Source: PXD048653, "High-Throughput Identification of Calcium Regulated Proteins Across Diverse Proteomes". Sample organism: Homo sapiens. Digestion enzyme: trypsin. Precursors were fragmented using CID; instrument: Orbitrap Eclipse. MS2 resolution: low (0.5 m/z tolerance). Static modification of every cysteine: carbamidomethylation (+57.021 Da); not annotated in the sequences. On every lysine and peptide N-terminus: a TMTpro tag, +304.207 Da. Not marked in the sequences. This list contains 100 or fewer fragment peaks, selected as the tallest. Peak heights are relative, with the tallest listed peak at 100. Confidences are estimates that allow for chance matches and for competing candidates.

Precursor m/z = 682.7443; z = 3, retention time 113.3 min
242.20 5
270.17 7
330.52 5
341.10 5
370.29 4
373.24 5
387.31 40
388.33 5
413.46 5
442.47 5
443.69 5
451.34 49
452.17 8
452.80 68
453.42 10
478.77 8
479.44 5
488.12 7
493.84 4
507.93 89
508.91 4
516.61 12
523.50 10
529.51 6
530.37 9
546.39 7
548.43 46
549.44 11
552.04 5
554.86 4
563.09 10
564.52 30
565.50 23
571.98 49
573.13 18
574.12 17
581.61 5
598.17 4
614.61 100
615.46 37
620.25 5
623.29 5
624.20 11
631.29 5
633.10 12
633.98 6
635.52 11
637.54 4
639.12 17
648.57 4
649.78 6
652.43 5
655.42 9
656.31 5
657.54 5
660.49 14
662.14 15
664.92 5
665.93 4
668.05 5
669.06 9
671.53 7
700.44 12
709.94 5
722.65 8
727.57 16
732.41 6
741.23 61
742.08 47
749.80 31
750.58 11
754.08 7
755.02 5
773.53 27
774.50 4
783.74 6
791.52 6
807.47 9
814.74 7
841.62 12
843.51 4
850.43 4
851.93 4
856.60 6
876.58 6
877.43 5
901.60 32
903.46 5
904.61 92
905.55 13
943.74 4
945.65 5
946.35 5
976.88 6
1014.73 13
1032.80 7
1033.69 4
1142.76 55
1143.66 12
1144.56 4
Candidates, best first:
- LQNLQLQPGN(+0.98)AKL (90%)
Chemical formula: C79[13C]14H158N20[15N]4O26; Calculated mass: 2045.2130 Da; Precursor mass error: -1.0 ppm; Share of listed intensity explained: 43%; Cleavages seen: 9 of 12; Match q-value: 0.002; Protein: Sterol carrier protein 2 (SCP2, P22307); Protein positions: 535-547; Precursor neutral mass: 2045.211 Da; Order not fixed by the main ion series: L1-Q2, G9-N10, K12-L13
Peak labels: y2 +KL (564.52) | y3 +A (635.52) | y5 +GN(+0.98) (807.47) | y6 +P (904.61) | y6 2+ (452.80) | y7 +Q (1032.80) | y9 2+ +QL (637.54) | b2 +LQ (546.39) | b3 +N (660.49) | b4 +L (773.53) | b4 2+ (387.31) | b5 +Q (901.60) | b5 2+ (451.34) | b6 +L (1014.73) | b6 2+ (507.93) | b7 +Q (1142.76) | b7 2+ (571.98) | b7-H2O 2+ (563.09) | b4 isotope (774.50) | y6 isotope (905.55) | y7 isotope (1033.69) | b7 isotope (1143.66)